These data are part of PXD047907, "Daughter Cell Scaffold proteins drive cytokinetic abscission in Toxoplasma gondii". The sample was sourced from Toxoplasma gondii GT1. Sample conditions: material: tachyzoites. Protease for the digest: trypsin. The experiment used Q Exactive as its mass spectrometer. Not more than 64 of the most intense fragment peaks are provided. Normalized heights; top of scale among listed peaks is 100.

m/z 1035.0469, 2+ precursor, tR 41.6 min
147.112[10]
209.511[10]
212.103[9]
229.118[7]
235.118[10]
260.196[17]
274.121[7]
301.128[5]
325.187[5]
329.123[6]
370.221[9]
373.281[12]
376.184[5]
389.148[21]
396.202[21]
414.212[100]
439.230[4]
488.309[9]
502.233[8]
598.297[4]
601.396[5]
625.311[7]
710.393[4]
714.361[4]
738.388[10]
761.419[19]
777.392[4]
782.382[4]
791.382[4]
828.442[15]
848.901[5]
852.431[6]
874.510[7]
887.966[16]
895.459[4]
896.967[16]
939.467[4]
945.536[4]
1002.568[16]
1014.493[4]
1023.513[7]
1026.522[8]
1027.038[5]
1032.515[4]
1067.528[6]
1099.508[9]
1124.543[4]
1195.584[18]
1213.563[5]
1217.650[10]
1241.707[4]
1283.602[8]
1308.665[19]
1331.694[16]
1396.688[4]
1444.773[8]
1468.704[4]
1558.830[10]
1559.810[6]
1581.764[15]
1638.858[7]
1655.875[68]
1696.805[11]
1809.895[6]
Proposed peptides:
  IYHPNINSQGAIC[Carbamidomethyl]LDILK | 99%
Chemical formula: C92H149N25O27S
Mass error: +0.8 ppm
Bond coverage: 16 of 17
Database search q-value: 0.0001
Neutral mass: 2068.079 Da
Residues whose order the peaks leave open: I1-Y2
Identified fragments:
147.112[10] <y1>
209.511[10] <unknown>
212.103[9] <int(PN)>
229.118[7] <int(LD)>
235.118[10] <int(HP)>
260.196[17] <y2>
274.121[7] <int(IC[Carbamidomethyl])>
301.128[5] <int(YH)>
325.187[5] <int(PNI)>
329.123[6] <unknown>
370.221[9] <unknown>
373.281[12] <y3>
376.184[5] <unknown>
389.148[21] <int(C[Carbamidomethyl]LD)>
396.202[21] <b3-H2O>
414.212[100] <b3>
439.230[4] <int(PNIN)>
488.309[9] <y4>
502.233[8] <int(IC[Carbamidomethyl]LD)>
598.297[4] <b11(2+)>
601.396[5] <y5>
625.311[7] <b5>
710.393[4] <a6>
714.361[4] <unknown>
738.388[10] <b6>
761.419[19] <y6>
777.392[4] <unknown>
782.382[4] <b14-H2O(2+)>
791.382[4] <b14(2+)>
828.442[15] <y15(2+)>
848.901[5] <b15(2+)>
852.431[6] <b7>
874.510[7] <y7>
887.966[16] <y16-H2O(2+)>
895.459[4] <unknown>
896.967[16] <y16(2+)>
939.467[4] <b8>
945.536[4] <y8>
1002.568[16] <y9>
1014.493[4] <unknown>
1023.513[7] <unknown>
1026.522[8] <precursor-NH3(2+)>
1027.038[5] <unknown>
1032.515[4] <unknown>
1067.528[6] <b9>
1099.508[9] <unknown>
1124.543[4] <b10>
1195.584[18] <b11>
1213.563[5] <unknown>
1217.650[10] <y11>
1241.707[4] <unknown>
1283.602[8] <unknown>
1308.665[19] <b12>
1331.694[16] <y12>
1396.688[4] <unknown>
1444.773[8] <y13>
1468.704[4] <b13>
1558.830[10] <y14>
1559.810[6] <unknown>
1581.764[15] <b14>
1638.858[7] <y15-NH3>
1655.875[68] <y15>
1696.805[11] <b15>
1809.895[6] <b16>